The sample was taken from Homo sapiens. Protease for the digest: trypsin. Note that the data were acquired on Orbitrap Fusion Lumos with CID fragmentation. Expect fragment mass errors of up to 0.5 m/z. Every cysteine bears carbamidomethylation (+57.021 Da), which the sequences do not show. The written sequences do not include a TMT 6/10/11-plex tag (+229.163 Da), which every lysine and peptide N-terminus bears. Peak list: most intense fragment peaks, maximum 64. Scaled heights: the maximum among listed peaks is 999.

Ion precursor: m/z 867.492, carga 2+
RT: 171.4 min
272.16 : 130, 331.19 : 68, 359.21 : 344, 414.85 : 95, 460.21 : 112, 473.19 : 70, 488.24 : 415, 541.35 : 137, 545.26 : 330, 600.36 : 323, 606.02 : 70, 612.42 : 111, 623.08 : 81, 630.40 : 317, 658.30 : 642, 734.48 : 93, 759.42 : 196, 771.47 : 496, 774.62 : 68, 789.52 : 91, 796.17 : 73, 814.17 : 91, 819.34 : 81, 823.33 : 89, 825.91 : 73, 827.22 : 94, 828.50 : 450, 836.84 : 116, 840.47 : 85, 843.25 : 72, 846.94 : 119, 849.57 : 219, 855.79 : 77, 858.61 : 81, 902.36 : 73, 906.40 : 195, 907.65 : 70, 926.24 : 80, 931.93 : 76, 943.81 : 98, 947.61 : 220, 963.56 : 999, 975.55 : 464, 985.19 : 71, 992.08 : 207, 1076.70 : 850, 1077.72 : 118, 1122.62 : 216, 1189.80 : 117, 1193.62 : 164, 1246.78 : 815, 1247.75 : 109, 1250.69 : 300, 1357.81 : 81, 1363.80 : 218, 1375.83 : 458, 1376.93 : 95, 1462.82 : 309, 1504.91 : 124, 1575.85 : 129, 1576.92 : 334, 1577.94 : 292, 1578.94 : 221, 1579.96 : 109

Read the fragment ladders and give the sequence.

The uncharged mass of the precursor at m/z 867.492 (2+) is 1732.969 Da.

y ions: C-terminus first, starting mass water plus a proton (19.018):
y2 272.16: +253.14 = maybe P + R; order not shown
y ion 541.35: +269.19 = maybe L/I + R; order not shown
y ion 612.42: +71.07 = A
y ion 759.42: +147.00 = F
y ion 906.40: +146.98 = F
y ion 963.56: +57.16 = G
y ion 1076.70: +113.14 = L/I
y ion 1189.80: +113.10 = L/I
y ion 1246.78: +56.98 = G
y ion 1375.83: +129.05 = E
Difference between MH+ and the last y ion: 358.15 = E with the terminal +229.16

The b series is read from the N-terminus and starts from a proton (1.007):
b1 359.21: +358.20 = E with the terminal +229.16
b2 488.24: +129.03 = E
b3 545.26: +57.02 = G
b4 658.30: +113.04 = L/I
b5 771.47: +113.17 = L/I
b6 828.50: +57.03 = G
b7 975.55: +147.05 = F
b8 1122.62: +147.07 = F
b9 1193.62: +71.00 = A
b10 1250.69: +57.07 = G
b11 1363.80: +113.11 = L/I
b12 1462.82: +99.02 = V
Remainder from the last b ion to MH+ minus water: 253.15 = maybe P + R; order not shown

The steps fix EEGLLGFFAGLV<gap 253.14>, where a mass stands for residues that they leave open. Any L could be I.

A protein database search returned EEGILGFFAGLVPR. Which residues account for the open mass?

253.14 Da is PR, whose residues add up to 253.154.
Total: 1732.971 Da calculated, 1732.969 Da from the precursor.

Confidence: 0.99
Labelled peaks: 272.16 -> y2, 331.19 -> a1, 359.21 -> b1, 460.21 -> a2, 488.24 -> b2, 541.35 -> y5, 545.26 -> b3, 612.42 -> y6, 630.40 -> a4, 658.30 -> b4, 759.42 -> y7, 771.47 -> b5, 828.50 -> b6, 858.61 -> p-H2O 2+, 906.40 -> y8, 963.56 -> y9, 975.55 -> b7, 1076.70 -> y10, 1077.72 -> y10 isotope, 1122.62 -> b8, 1189.80 -> y11, 1193.62 -> b9, 1246.78 -> y12, 1247.75 -> y12 isotope, 1250.69 -> b10, 1357.81 -> y13-H2O, 1363.80 -> b11, 1375.83 -> y13, 1376.93 -> y13 isotope, 1462.82 -> b12